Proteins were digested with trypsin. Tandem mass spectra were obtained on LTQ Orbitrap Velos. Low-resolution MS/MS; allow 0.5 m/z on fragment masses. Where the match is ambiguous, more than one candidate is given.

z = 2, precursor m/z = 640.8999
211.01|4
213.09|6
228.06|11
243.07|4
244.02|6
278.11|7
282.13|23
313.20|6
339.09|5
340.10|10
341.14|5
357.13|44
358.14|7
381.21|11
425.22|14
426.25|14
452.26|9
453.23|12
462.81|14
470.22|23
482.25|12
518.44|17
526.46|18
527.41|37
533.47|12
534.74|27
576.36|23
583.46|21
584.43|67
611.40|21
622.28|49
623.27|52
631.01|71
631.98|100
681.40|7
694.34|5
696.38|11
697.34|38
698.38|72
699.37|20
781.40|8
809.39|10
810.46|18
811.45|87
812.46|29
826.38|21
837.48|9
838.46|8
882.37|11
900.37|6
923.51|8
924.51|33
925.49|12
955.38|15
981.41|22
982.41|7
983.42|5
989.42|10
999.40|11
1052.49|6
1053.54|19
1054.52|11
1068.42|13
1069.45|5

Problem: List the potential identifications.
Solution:
- INEILSNALK(+4)R(+6) - firm

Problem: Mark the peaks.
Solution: b2-NH3 at 211.01 | b2 at 228.06 | y2 at 313.20 | b3-H2O at 339.09 | b3-NH3 at 340.10 | b3 at 357.13 | b3 13C at 358.14 | y3 at 426.25 | b4-H2O at 452.26 | b4-NH3 at 453.23 | y8^2 at 462.81 | b4 at 470.22 | y9^2 at 527.41 | y10^2 at 584.43 | y5 at 611.40 | p-H2O^2 at 631.98 | y6-NH3 at 681.40 | y6 at 698.38 | y6 13C at 699.37 | y7 at 811.45 | y7 13C at 812.46 | b8-H2O at 837.48 | y8 at 924.51 | y8 13C at 925.49 | y9 at 1053.54 | y9 13C at 1054.52

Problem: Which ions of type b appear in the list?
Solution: b2, b3 and b4.

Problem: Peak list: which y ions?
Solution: y2, y3, y5, y6, y7, y8, y9 and y10.

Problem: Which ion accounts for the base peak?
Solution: m/z 631.98 is labelled p-H2O^2, which refers to the whole peptide after loss of water.

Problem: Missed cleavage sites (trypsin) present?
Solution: Missed sites: 0.